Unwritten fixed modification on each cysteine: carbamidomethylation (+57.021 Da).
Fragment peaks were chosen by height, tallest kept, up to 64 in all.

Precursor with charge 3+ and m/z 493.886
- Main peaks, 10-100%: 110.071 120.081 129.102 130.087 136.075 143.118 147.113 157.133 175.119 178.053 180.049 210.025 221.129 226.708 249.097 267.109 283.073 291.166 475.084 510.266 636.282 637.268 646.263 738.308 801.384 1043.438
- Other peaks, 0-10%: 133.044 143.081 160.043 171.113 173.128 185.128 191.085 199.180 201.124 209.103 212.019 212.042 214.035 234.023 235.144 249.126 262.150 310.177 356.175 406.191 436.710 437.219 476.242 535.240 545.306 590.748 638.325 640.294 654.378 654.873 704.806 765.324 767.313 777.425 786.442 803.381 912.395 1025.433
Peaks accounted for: 147.113 y1+; 291.166 y3+; 406.191 y4+; 535.240 y5+; 636.282 y6+; 765.324 y7+; 912.395 y8+; 1043.438 y9+; 590.748 y10++; 704.806 y12++; 171.113 b2+; 437.219 b4+; 129.102 y1-H2O+; 130.087 y1-NH3+; 1025.433 y9-H2O+; 646.263 y11-H2O++; 143.118 a2+; 110.071 H immonium; 120.081 F immonium
Best hit: AVEHMFETEDGSK
P(correct): 99%
Other candidates: -
Chemical formula: C62H94N16O24S | Protein match: Spindlin-1 (SPIN1, Q9Y657) | Residues: 136-148 | Species: Homo sapiens | Measured neutral mass: 1478.636 Da

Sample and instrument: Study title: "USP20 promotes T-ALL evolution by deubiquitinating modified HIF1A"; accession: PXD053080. Taxonomy: Homo sapiens. The sample: material: cell lysate immunoprecipitate; genotype: USP20-Flag overexpression; treatment: anti-Flag (USP20-Flag) pull-down. Cleaved with trypsin. MS instrument: Orbitrap Exploris 480. Multiply charged fragments may be listed at their singly charged m/z, since the data were charge-deconvoluted.